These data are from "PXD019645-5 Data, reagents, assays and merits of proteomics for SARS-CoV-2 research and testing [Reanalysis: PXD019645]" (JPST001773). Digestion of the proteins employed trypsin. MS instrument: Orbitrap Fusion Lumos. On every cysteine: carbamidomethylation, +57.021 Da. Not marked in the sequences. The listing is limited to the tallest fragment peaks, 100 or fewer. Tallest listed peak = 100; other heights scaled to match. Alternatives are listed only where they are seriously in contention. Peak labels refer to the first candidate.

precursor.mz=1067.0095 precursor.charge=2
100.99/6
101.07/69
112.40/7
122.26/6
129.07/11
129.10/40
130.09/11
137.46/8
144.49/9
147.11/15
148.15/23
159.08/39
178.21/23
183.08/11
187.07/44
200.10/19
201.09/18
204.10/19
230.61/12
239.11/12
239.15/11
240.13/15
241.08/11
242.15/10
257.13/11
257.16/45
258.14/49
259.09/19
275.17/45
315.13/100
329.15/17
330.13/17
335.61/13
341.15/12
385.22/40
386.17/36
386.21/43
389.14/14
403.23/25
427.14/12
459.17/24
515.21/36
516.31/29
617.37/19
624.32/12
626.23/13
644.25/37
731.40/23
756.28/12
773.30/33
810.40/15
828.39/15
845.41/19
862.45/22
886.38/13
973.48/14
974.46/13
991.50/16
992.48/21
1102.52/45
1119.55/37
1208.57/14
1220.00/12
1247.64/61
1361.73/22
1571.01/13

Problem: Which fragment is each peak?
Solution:
y1 +K: 147.11
y2 +Q: 275.17
y3 +Q: 403.23
y4 +L: 516.31
y5 +T: 617.37
y6 +N: 731.40
y7 +M: 862.45
y8 +E: 991.50
y9 +Q: 1119.55
y10 +K: 1247.64
y10++: 624.32
b2 +DA: 187.07
b3 +Q: 315.13
b4 +A: 386.17
b5 +E: 515.21
b6 +E: 644.25
b7 +E: 773.30
b8 +I: 886.38
y1-H2O: 129.10
y1-NH3: 130.09
y2-H2O: 257.16
y2-NH3: 258.14
y3-H2O: 385.22
y3-NH3: 386.21
y7-NH3: 845.41
y8-H2O: 973.48
y8-NH3: 974.46
y9-NH3: 1102.52
b6-H2O: 626.23
a2: 159.08
internal AE-H2O: 183.08
internal AQ: 200.10
internal AE: 201.09
internal EE-H2O: 241.08
internal LQ: 242.15
internal EE: 259.09
internal QAE: 329.15
internal AEE: 330.13
internal AEEE: 459.17
imm. Q: 101.07

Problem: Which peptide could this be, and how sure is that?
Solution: DAQAEEEIKQEMNTLQQK (0.99)

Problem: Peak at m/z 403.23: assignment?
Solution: m/z 403.23 is labelled y3, which refers to the last 3 residues (QQK), charge 1+.

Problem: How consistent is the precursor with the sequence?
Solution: Expected m/z 1067.0101; deviation -0.5 ppm.

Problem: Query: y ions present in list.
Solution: y1, y2, y3, y4, y5, y6, y7, y8, y9 and y10.